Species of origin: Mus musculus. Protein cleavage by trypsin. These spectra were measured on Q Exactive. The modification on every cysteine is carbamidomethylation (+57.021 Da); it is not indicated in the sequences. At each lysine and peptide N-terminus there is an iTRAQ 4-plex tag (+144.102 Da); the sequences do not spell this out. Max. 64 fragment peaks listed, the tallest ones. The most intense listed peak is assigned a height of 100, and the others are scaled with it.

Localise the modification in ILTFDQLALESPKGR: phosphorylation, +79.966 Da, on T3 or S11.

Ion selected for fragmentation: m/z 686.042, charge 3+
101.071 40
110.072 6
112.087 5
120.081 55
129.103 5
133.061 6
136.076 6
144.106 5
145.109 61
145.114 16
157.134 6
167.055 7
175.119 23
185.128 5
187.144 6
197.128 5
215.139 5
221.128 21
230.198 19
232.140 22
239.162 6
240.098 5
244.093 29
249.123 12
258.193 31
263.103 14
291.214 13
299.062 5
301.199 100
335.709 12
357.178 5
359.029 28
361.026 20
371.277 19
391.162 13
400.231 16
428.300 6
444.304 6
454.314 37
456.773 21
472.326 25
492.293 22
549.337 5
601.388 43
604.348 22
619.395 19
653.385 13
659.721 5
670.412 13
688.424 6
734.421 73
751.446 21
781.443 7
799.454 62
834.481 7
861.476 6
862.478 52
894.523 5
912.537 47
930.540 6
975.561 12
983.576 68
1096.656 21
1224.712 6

site: S11 | peptide: ILTFDQLALES(+79.97)PKGR. Ion evidence (b_3 at 472.326, b_5 at 734.421 and b_6 at 862.478) fits S11, not T3.

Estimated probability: 99%
Explained peaks: [(175.119, "y_1"), (232.140, "y_2"), (601.388, "y_4"), (301.199, "y_4(2+)"), (258.193, "b_1"), (371.277, "b_2"), (472.326, "b_3"), (619.395, "b_4"), (734.421, "b_5"), (862.478, "b_6"), (975.561, "b_7"), (670.412, "y_5-H3PO4"), (335.709, "y_5-H3PO4(2+)"), (799.454, "y_6-H3PO4"), (400.231, "y_6-H3PO4(2+)"), (912.537, "y_7-H3PO4"), (456.773, "y_7-H3PO4(2+)"), (983.576, "y_8-H3PO4"), (492.293, "y_8-H3PO4(2+)"), (1096.656, "y_9-H3PO4"), (1224.712, "y_10-H3PO4"), (454.314, "b_3-H2O"), (230.198, "a_1"), (834.481, "a_6"), (653.385, "p-H3PO4(3+)"), (157.134, "internal LA-CO"), (185.128, "internal LA"), (187.144, "internal LT-CO"), (197.128, "internal LT-H2O"), (215.139, "internal LT"), (221.128, "internal TF-CO"), (244.093, "internal DQ"), (249.123, "internal TF"), (263.103, "internal FD"), (357.178, "internal DQL"), (391.162, "internal FDQ"), (101.071, "imm(Q)"), (112.087, "imm(R-NH3)"), (120.081, "imm(F)"), (145.109, "cleaved tag")]